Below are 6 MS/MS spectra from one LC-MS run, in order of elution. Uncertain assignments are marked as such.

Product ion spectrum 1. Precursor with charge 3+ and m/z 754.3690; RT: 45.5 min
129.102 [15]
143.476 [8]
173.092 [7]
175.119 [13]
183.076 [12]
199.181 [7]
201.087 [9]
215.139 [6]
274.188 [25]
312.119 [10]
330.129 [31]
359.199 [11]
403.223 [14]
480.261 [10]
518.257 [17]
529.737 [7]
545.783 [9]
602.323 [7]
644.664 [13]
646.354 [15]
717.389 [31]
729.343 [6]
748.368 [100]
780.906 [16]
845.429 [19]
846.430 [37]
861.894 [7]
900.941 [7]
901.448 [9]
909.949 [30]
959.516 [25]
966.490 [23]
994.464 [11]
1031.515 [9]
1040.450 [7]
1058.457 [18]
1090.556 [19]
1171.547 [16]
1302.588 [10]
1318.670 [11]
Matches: {"[Acetyl]-TGELEENKDIMLEAKDEVR": "strong, 85%", "another sequence or form": "very weak, 15%"}
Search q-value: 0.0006
Taxon: Caenorhabditis elegans
Peak identities: 173.092: a2 | 175.119: y1 | 183.076: b2-H2O | 201.087: b2 | 274.188: y2 | 312.119: b3-H2O | 330.129: b3 | 359.199: y6^2+ | 480.261: y8^2+ | 518.257: y4 | 529.737: b9^2+ | 545.783: y9^2+ | 602.323: y10^2+ | 644.664: y16^3+ | 646.354: y5 | 717.389: y6 | 748.368: prec-H2O^3+ | 780.906: y13^2+ | 845.429: y14^2+ | 846.430: y7 | 900.941: y15-H2O^2+ | 901.448: y15-H2O^2+ isotope | 909.949: y15^2+ | 959.516: y8 | 966.490: y16^2+ | 994.464: b17^2+ | 1040.450: b9-H2O | 1058.457: b9 | 1090.556: y9 | 1171.547: b10 | 1302.588: b11 | 1318.670: y11

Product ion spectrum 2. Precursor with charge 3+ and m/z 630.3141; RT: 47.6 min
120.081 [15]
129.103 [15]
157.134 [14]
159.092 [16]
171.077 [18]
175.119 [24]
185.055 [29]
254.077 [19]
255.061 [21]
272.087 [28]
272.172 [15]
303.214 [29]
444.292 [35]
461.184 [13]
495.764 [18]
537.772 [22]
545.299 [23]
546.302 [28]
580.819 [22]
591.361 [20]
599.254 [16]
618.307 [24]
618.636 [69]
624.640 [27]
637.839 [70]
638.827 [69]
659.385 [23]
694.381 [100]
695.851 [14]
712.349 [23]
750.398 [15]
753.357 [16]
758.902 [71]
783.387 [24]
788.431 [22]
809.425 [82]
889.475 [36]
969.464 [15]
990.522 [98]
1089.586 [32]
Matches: {"[Acetyl]-DNTELNAVTTELQDRK": "weak, 50%", "another sequence or form": "weak, 50%"}
Peak identities: 129.103: y1-H2O | 254.077: b2-H2O | 255.061: b2-NH3 | 272.087: b2 | 303.214: y2 | 495.764: y8^2+ | 545.299: y9^2+ | 546.302: y4 | 580.819: y10^2+ | 624.640: prec-NH3^3+ | 637.839: y11^2+ | 659.385: y5 | 694.381: y12^2+ | 758.902: y13^2+ | 788.431: y6 | 809.425: y14^2+ | 889.475: y7 | 990.522: y8 | 1089.586: y9

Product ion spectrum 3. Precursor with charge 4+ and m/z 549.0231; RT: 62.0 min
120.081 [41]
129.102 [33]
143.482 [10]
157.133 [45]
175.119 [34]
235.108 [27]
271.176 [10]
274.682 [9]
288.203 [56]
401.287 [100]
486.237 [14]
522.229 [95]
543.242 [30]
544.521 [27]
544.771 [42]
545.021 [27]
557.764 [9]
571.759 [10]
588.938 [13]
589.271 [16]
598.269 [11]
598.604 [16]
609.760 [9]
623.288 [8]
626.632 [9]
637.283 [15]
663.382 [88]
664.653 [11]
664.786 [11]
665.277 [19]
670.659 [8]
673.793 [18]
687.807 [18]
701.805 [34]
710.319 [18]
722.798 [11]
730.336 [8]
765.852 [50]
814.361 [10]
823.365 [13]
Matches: {"AIQYVFAPDVMEKDFLLR with a calcium ion in place of two protons (+37.947 Da) (unlocalised)": "weak, 40%", "another sequence or form": "weak, 60%"}
Peak identities: 120.081: imm(F) | 157.133: a2 | 175.119: y1 | 271.176: y2-NH3 | 274.682: y4^2+ | 288.203: y2 | 401.287: y3 | 544.521: prec-H2O^4+ | 544.771: prec-NH3^4+ | 545.021: prec-NH3^4+ isotope | 663.382: y5 | 765.852: b13^2+ | 814.361: b14-H2O^2+ | 823.365: b14^2+

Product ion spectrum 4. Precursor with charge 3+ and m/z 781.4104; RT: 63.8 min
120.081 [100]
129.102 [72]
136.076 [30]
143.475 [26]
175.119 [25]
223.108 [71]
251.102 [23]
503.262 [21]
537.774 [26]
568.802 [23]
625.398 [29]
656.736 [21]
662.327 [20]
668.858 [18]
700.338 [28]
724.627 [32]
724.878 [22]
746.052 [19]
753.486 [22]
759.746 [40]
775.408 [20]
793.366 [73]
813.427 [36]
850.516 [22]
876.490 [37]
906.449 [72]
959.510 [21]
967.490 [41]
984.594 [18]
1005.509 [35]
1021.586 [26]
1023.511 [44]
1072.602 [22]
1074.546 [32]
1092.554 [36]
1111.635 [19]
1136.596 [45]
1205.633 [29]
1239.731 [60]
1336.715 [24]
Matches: {"GVRDYAMIVSLLM[Oxidation]NEVTSAKK with an M+1 precursor": "strong, 90%"}
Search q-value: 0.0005
Taxon: Caenorhabditis elegans
Peak identities: 129.102: a2 | 136.076: imm(Y) | 503.262: b9^2+ | 537.774: b10-H2O^2+ | 568.802: y10^2+ | 662.327: b6 | 668.858: y12^2+ | 759.746: prec-CH4SO^3+ | 775.408: prec-NH3^3+ | 793.366: b7 | 906.449: b8 | 959.510: y9-CH4SO | 1005.509: b9 | 1023.511: y9 | 1072.602: y10-CH4SO | 1074.546: b10-H2O | 1092.554: b10 | 1136.596: y10 | 1205.633: b11 | 1336.715: y12

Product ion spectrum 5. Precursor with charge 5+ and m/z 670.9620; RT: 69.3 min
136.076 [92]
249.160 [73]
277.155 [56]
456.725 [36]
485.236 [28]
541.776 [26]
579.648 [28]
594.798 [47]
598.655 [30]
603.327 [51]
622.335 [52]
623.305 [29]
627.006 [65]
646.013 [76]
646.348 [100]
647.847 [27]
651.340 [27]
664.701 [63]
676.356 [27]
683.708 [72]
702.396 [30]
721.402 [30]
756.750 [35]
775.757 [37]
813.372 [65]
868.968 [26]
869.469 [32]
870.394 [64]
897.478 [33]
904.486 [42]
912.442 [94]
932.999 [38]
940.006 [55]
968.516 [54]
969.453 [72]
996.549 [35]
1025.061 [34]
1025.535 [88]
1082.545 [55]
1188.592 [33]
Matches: no peptide assigned

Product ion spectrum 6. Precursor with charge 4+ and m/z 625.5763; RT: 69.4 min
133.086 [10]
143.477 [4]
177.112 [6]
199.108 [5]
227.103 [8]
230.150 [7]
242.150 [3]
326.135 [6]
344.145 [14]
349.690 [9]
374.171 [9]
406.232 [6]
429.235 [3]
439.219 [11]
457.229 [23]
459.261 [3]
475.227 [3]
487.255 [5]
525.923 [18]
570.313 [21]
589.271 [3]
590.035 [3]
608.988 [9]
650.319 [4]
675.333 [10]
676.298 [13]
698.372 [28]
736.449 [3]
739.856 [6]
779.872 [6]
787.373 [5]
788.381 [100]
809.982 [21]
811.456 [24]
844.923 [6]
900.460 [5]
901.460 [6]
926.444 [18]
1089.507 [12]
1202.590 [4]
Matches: {"[Delta:H(2)C(2)]-TDTIIQLLPEFLYHLSNGNER": "strong, 85%", "another sequence or form": "very weak, 15%"}
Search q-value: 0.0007
Taxon: Caenorhabditis elegans
Peak identities: 199.108: internal PE-CO | 227.103: internal PE | 242.150: internal IQ | 326.135: b3-H2O | 344.145: b3 | 374.171: internal PEF | 429.235: a4 | 439.219: b4-H2O | 457.229: b4 | 475.227: y4 | 487.255: internal LPEF | 525.923: y13^3+ | 570.313: b5 | 589.271: y5 | 650.319: internal PEFLY | 675.333: y11^2+ | 676.298: y6 | 698.372: b6 | 739.856: y12^2+ | 779.872: y13-NH3^2+ | 787.373: internal PEFLYH | 788.381: y13^2+ | 811.456: b7 | 844.923: y14^2+ | 901.460: y15^2+ | 926.444: y8 | 1089.507: y9 | 1202.590: y10

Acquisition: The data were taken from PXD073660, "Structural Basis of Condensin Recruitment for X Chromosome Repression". The sample was prepared from Caenorhabditis elegans. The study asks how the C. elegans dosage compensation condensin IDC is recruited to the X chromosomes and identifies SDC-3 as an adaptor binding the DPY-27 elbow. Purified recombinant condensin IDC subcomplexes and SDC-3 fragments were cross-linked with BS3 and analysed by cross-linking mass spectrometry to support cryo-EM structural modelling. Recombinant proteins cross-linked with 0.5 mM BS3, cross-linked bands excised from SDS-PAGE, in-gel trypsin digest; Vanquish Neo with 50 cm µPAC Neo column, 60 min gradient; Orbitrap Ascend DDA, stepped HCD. The sample: treatment: BS3 cross-linking; dose: 0.5 mM BS3; extract: in-gel trypsin digest of cross-linked bands. Proteins were proteolysed with trypsin. Tandem mass spectra were obtained on Orbitrap Ascend.